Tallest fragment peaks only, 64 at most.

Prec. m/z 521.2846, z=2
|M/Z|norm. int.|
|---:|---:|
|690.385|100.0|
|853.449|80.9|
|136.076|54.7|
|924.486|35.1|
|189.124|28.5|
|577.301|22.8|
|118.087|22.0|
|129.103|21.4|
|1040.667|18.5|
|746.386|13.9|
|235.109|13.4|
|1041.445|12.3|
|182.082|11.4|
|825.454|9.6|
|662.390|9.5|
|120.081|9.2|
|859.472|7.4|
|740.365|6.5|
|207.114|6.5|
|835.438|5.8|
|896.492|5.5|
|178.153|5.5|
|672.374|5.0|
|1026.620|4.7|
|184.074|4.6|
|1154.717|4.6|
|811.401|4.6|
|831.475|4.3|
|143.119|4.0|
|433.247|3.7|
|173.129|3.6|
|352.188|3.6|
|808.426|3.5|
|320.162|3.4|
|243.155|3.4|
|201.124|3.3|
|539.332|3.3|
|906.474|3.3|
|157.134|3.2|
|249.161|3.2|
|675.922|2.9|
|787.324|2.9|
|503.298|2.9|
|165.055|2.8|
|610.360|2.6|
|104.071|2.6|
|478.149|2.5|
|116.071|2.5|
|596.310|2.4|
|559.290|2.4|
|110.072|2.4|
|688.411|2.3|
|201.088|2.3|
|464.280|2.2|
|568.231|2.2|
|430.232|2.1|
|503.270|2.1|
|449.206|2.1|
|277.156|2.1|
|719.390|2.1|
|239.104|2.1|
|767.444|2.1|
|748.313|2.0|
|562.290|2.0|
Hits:
  KETAFLYAV | low, 50%
  KETAFIYAV | low, 50%
These differ only by I and L, which have the same mass.
Observed mass: 1040.555 Da
Peak assignments (top candidate): 690.385 b6, 853.449 b7, 136.076 imm. Y, 924.486 b8, 189.124 y2, 577.301 b5, 118.087 y1, 235.109 YA internal, 825.454 a7, 662.390 a6, 120.081 imm. F, 207.114 YA-28 internal, 835.438 b7-18, 896.492 a8, 672.374 b6-18, 433.247 TAFL internal, 352.188 y3, 320.162 TAF internal, 906.474 b8-18, 249.161 LY-28 internal, 559.290 b5-18, 430.232 b4, 449.206 ETAF internal, 277.156 LY internal

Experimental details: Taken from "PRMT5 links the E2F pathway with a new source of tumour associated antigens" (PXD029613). organism=Homo sapiens. Sample details: strain: HCT116; material: colon cancer cells. There was no protease digestion in this experiment. MS used: Orbitrap Fusion Lumos.